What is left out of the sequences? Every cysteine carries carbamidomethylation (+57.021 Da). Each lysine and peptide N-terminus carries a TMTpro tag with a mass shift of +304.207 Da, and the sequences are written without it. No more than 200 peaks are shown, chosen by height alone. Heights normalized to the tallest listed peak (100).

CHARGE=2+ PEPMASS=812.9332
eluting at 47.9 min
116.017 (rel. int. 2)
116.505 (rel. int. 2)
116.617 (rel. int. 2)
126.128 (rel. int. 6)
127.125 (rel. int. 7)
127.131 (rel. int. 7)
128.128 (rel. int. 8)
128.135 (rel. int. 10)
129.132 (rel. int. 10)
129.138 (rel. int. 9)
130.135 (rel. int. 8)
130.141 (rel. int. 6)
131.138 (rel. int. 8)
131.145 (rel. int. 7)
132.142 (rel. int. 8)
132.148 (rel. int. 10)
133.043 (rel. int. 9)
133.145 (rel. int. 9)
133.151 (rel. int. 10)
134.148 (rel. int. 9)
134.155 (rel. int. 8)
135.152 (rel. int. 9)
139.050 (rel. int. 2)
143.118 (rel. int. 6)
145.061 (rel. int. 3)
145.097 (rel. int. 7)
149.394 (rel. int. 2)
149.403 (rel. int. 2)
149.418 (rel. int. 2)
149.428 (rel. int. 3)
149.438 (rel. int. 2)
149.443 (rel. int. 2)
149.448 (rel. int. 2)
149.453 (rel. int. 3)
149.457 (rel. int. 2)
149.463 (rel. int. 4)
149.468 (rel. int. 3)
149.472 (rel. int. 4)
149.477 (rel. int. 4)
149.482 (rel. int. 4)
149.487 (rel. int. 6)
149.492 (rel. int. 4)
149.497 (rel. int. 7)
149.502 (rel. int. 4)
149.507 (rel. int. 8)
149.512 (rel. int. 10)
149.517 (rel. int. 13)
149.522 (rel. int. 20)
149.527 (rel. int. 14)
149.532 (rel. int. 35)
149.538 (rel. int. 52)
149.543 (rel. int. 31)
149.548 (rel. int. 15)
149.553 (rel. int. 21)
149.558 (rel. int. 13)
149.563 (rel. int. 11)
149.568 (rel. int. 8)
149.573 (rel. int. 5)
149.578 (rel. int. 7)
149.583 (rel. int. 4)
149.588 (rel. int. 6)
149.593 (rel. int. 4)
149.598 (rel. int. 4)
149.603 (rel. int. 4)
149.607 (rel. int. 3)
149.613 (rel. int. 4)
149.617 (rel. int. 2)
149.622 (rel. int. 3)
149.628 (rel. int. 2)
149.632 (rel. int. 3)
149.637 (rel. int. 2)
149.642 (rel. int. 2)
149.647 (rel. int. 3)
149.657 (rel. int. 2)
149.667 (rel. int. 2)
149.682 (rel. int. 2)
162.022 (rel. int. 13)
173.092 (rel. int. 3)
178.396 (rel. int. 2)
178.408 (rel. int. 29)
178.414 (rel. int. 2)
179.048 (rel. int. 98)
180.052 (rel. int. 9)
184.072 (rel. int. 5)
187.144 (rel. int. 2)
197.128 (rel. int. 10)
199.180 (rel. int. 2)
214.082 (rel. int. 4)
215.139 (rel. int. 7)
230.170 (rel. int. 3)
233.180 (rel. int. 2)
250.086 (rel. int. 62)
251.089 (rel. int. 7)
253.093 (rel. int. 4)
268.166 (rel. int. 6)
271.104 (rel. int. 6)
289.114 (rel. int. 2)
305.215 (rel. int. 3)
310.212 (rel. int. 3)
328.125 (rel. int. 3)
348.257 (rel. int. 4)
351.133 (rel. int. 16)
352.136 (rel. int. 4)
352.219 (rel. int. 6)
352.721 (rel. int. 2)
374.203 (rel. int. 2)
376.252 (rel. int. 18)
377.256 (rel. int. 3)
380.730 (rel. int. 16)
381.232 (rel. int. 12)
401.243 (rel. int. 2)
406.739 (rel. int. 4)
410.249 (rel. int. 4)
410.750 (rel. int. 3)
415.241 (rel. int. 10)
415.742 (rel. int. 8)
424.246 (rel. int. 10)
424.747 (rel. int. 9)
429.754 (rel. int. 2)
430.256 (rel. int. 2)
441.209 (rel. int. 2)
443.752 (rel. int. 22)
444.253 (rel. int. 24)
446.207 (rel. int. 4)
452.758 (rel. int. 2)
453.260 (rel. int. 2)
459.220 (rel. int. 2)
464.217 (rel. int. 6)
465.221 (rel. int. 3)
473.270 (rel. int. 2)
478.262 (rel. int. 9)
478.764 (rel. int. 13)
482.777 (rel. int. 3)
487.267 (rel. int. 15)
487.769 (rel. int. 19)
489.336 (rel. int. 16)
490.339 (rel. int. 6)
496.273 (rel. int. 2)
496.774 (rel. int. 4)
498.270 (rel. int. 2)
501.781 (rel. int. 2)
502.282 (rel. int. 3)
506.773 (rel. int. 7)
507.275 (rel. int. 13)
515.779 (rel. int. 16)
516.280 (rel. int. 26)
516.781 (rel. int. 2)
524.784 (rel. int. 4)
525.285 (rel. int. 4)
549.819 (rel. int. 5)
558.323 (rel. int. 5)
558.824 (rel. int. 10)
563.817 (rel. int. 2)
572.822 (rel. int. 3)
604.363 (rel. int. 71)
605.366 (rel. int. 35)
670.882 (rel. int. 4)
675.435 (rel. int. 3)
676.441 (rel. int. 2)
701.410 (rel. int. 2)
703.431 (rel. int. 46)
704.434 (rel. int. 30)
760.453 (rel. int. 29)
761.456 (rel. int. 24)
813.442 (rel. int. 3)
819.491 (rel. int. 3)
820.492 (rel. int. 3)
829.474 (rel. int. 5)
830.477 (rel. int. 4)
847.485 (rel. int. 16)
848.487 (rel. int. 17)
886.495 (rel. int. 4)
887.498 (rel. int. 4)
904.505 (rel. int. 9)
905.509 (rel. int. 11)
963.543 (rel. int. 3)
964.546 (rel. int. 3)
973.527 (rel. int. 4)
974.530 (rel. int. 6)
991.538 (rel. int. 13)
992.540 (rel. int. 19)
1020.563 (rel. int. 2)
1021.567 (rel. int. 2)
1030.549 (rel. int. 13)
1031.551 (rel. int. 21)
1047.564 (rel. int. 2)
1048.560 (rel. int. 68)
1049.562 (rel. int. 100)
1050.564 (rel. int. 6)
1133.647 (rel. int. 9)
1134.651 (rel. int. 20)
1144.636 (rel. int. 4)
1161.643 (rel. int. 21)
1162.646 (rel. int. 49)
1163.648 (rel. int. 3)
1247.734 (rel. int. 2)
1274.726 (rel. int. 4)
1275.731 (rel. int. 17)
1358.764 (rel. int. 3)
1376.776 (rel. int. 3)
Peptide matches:
1. ALDVGSGSGILTAC, 99%
PTMs: only the fixed ones | Calculated mass: 1623.8463 Da | Error: +3.4 ppm | Explained intensity: 44% | Protein's organism: Homo sapiens | Measured neutral mass: 1623.852 Da | Cleavage: one end was not made by the enzyme | Stretches of unproven order: none
Ion assignments: reporter 126.13, reporter 127.13, reporter 127.13, reporter 128.13, reporter 128.14, reporter 129.13, reporter 129.14, reporter 130.14, reporter 130.14, reporter 131.14, reporter 131.15, reporter 132.14, reporter 132.15, imm C(cam) 133.04, reporter 133.15, reporter 133.15, reporter 134.15, reporter 134.16, reporter 135.15, y1 179.05, y1 isotope 180.05, y2 250.09, y2 isotope 251.09, internal-GSGS 289.11, intact tag 305.22, a1 348.26, y3 351.13, y3 isotope 352.14, b1 376.25, b1 isotope 377.26, y4-H2O 446.21, y4 464.22, y4 isotope 465.22, b2 489.34, b2 isotope 490.34, b3 604.36, b3 isotope 605.37, a4 675.44, a4 isotope 676.44, b4 703.43, b4 isotope 704.43, b5 760.45, b5 isotope 761.46, a6 819.49, a6 isotope 820.49, b6-H2O 829.47, b6-H2O isotope 830.48, b6 847.49, b6 isotope 848.49, b7-H2O 886.50, b7-H2O isotope 887.50, b7 904.51, a8 963.54, a8 isotope 964.55, b8-H2O 973.53, b8 991.54, a9 1020.56, a9 isotope 1021.57, b9-H2O 1030.55, b9 1048.56, a10 1133.65, b10 1161.64, b11 1274.73

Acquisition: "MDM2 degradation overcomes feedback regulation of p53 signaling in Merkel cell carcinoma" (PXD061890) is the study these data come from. This one is from Homo sapiens. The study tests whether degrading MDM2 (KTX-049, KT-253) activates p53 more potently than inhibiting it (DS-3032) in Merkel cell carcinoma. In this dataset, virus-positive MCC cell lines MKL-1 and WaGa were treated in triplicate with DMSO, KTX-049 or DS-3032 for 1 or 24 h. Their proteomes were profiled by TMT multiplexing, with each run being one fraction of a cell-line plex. Digestion was done with trypsin. Acquisition details: instrument Orbitrap Fusion Lumos, fragmentation HCD.